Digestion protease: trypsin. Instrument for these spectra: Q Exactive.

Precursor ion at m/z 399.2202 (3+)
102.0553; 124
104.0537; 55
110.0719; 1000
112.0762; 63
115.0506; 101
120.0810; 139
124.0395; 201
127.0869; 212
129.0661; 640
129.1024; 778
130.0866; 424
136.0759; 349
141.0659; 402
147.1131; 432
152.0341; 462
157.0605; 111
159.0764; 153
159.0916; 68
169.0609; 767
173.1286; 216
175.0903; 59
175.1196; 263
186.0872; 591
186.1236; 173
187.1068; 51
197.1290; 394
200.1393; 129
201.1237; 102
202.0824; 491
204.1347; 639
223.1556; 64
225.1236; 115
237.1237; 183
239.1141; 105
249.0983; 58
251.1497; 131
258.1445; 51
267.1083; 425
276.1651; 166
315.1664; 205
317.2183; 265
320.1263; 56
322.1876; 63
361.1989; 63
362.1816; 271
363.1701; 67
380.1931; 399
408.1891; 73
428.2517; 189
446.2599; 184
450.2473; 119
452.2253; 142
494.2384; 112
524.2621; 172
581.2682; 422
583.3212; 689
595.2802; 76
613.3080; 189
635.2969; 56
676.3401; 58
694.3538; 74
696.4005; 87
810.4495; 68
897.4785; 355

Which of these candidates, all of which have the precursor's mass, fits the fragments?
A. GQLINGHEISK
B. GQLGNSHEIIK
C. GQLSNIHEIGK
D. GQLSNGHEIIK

Result: C, GQLSNIHEIGK. The number of matched b and y ions is 4 for A, 3 for B, 9 for C and 5 for D.

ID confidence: very high
Fragment assignments: 102.0553 [immonium E] | 110.0719 [immonium H] | 129.1024 [y1-H2O] | 130.0866 [y1-NH3] | 147.1131 [y1] | 169.0609 [b2-NH3] | 186.0872 [b2] | 186.1236 [y2-H2O] | 187.1068 [y2-NH3] | 204.1347 [y2] | 315.1664 [internal-LSN] | 317.2183 [y3] | 362.1816 [internal-IHE-H2O] | 380.1931 [internal-IHE] | 428.2517 [y4-H2O] | 446.2599 [y4] | 452.2253 [internal-SNIH] | 494.2384 [internal-NIHE] | 583.3212 [y5] | 696.4005 [y6] | 810.4495 [y7] | 897.4785 [y8]